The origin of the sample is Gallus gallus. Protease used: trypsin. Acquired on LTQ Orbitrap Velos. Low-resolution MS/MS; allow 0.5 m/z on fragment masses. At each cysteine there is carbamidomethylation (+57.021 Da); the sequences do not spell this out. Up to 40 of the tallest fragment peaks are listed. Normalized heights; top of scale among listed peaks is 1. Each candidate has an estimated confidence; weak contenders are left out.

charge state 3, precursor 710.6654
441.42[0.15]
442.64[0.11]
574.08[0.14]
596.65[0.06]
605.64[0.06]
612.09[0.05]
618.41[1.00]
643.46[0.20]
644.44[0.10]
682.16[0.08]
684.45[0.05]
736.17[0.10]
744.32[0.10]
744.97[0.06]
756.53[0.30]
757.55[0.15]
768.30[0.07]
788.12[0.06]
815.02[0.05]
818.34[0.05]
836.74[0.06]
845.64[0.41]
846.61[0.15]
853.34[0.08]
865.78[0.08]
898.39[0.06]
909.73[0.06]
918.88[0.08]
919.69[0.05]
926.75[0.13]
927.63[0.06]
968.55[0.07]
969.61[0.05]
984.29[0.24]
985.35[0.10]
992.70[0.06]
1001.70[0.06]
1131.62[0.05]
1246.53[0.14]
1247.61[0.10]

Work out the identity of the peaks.
441.42 = y3 | 574.08 = y9++ | 618.41 = y15+++ | 643.46 = y5 | 644.44 = y5 M+1 | 682.16 = y11++ | 744.32 = b12++ | 756.53 = y6 | 757.55 = y6 M+1 | 768.30 = b6 | 788.12 = b13++ | 845.64 = b14++ | 918.88 = b15++ | 926.75 = y15++ | 984.29 = y16++ or b8 | 992.70 = b16++ | 1131.62 = b9 | 1246.53 = b10 | 1247.61 = b10 M+1

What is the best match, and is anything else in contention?
- YDGFRESEFDKLSDFFK | high, 99%